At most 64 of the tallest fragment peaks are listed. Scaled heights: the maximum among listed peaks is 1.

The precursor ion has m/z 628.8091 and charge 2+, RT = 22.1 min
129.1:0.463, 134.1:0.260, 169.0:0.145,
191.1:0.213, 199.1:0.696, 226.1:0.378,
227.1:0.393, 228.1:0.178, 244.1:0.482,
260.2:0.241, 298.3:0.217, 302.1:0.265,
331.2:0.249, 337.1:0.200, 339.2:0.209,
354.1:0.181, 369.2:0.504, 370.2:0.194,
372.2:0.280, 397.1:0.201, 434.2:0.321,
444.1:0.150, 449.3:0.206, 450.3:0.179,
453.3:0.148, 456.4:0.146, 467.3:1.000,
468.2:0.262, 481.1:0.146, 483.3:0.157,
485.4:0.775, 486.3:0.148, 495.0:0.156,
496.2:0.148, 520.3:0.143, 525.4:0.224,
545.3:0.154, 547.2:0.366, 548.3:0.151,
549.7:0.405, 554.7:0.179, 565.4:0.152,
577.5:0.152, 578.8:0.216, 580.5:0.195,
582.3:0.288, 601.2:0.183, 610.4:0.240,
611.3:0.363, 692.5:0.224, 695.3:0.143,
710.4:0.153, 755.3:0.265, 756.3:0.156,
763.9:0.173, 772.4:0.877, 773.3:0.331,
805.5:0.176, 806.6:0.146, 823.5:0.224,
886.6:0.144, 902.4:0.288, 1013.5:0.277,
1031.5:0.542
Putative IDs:
  ENKLPQLNEGD, firm
Modifications: none
Chemical formula: C52H85N15O21
Theoretical neutral mass: 1255.6044 Da
Matched intensity: 48%
Bond coverage: 8 of 10
From protein: DNA topoisomerase 1 (topA, B8I3Q9)
Residues: 438-448
Taxon: Ruminiclostridium cellulolyticum
Peptide ends: one end was not made by the enzyme
Order not shown by the fragments: E1-N2, N8-E9
Peaks accounted for:
134.1 → y1
191.1 → y2
226.1 → b2-18
227.1 → b2-17
244.1 → b2
302.1 → y3-18
354.1 → b3-18
372.2 → b3
434.2 → y4
467.3 → b4-18
485.4 → b4
486.3 → b4 isotope
547.2 → y5
548.3 → y5 isotope
565.4 → b5-17
582.3 → b5
692.5 → b6-18
710.4 → b6
755.3 → y7-17
756.3 → y7-17 isotope
772.4 → y7
773.3 → y7 isotope
805.5 → b7-18
823.5 → b7
1013.5 → y9

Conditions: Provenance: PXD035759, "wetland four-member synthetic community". Protease for the digest: trypsin. Spectra were recorded on LTQ Orbitrap Elite using HCD fragmentation. Fragment masses are of low resolution, good to about 0.5 m/z.